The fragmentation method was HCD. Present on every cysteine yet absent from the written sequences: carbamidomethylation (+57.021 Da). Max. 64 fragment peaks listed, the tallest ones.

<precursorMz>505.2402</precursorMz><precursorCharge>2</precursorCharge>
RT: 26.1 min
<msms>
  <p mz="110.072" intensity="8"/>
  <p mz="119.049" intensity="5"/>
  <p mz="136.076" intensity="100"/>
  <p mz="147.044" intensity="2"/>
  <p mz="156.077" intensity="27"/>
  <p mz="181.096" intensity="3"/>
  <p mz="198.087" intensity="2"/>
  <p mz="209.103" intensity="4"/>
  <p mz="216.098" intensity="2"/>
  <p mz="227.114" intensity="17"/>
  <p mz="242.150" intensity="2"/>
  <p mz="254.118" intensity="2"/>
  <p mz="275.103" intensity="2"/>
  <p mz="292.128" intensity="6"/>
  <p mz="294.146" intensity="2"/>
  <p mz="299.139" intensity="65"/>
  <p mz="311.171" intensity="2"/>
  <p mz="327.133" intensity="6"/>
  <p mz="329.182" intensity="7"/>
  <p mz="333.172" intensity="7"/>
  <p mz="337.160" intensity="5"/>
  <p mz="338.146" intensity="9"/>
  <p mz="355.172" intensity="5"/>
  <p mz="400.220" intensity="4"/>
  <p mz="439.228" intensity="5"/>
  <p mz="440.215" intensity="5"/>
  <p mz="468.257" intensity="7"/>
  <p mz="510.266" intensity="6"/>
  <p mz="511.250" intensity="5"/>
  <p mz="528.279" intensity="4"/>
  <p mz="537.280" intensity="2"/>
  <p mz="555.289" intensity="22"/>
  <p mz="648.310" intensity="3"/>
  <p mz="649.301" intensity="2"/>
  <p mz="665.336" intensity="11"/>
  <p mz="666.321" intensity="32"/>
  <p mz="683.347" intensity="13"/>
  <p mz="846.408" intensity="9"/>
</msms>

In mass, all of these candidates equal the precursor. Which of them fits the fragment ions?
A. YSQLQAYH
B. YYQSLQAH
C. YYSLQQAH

Which one? B, YYQSLQAH.

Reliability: 0.99
Explained peaks:
156.077	y(1)
227.114	y(2)
355.172	y(3)
468.257	y(4)
555.289	y(5)
683.347	y(6)
846.408	y(7)
327.133	b(2)
209.103	y(2)-18
337.160	y(3)-18
338.146	y(3)-17
537.280	y(5)-18
665.336	y(6)-18
666.321	y(6)-17
333.172	y(6)-18^2
299.139	a(2)
198.087	int. QS-18
216.098	int. QS
242.150	int. LQ
292.128	int. YQ
311.171	int. QSL-18
329.182	int. QSL
400.220	int. SLQA
110.072	immonium H
136.076	immonium Y